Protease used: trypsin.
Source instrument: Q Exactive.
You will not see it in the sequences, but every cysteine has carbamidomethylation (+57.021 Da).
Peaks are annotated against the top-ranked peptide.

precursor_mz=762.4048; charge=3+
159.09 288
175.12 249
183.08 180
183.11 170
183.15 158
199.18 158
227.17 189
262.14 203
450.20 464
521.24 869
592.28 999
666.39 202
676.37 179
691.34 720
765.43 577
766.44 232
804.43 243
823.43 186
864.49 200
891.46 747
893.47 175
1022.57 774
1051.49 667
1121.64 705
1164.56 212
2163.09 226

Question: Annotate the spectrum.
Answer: 262.14 y2 +DK, 450.20 y4 +GM, 521.24 y5 +A, 592.28 y6 +A, 691.34 y7 +V, 804.43 y8 +L, 891.46 y9 +S, 1051.49 y10 +C, 1164.56 y11 +L, 765.43 b7, 864.49 b8 +V, 1022.57 b10 +TG, 1121.64 b11 +V

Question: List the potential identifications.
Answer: KVVYAGFVTGVLCSLVAAGMDK
Match confidence: confident, 99%

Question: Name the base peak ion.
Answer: The signal at m/z 592.28 corresponds to y6, namely the last 6 residues (AAGMDK), charge 1+.

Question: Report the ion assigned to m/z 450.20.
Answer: The identity of the m/z 450.20 peak is y4: the last 4 residues (GMDK), charge 1+.